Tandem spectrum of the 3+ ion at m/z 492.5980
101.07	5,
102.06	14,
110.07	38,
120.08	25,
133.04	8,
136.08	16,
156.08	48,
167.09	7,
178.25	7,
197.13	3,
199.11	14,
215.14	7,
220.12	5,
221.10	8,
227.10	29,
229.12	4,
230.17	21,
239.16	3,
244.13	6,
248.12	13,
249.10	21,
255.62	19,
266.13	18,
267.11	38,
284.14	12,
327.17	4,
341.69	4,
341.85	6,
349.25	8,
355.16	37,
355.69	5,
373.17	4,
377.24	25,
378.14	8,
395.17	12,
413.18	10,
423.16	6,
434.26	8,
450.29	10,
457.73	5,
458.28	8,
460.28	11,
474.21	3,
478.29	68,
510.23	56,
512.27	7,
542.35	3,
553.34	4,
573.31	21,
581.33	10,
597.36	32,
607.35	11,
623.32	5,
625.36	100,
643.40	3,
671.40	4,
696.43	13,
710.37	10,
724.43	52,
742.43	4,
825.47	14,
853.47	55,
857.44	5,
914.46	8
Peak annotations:
- immonium Q, 101.07
- immonium E, 102.06
- immonium H, 110.07
- immonium F, 120.08
- y1, 156.08
- int. PE-CO, 199.11
- int. PE, 227.10
- int. VE, 229.12
- intact tag, 230.17
- y4^2+, 255.62
- y2-H2O, 266.13
- y2-NH3, 267.11
- y2, 284.14
- a1, 349.25
- int. PEQ, 355.16
- b1, 377.24
- y3-H2O, 395.17
- y3, 413.18
- a2, 450.29
- b2-H2O, 460.28
- b2, 478.29
- y4, 510.23
- a3, 597.36
- b3-H2O, 607.35
- y5, 623.32
- b3, 625.36
- a4, 696.43
- b4, 724.43
- a5, 825.47
- b5, 853.47
Assignment: [+229.1629]-FTFVEIPEQH, 0.99
Modifications: a TMT 6/10/11-plex tag on the N-terminus; Calculated monoisotopic mass: 1474.7659 Da; Precursor mass error: +4.2 ppm; Cleavages seen: 9 of 9; Source protein: ATP-dependent RNA helicase CshA (Dhaf_3118, B8G080); Residues: 495-504; Species: Desulfitobacterium hafniense

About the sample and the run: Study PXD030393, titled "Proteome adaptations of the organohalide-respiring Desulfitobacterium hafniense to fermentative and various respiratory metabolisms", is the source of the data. The sample derives from Desulfitobacterium hafniense DCB-2. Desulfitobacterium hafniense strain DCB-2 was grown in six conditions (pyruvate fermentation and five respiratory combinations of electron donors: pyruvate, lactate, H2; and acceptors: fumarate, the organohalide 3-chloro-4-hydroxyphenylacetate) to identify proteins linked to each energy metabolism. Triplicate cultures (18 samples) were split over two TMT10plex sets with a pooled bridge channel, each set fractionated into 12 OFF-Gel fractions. Recorded for this sample: strain: DCB-2; material: cells; extract: OFF-Gel peptide fraction; fraction: 02. Proteolysis: trypsin. Precursors were fragmented using HCD; instrument: Orbitrap Fusion Lumos.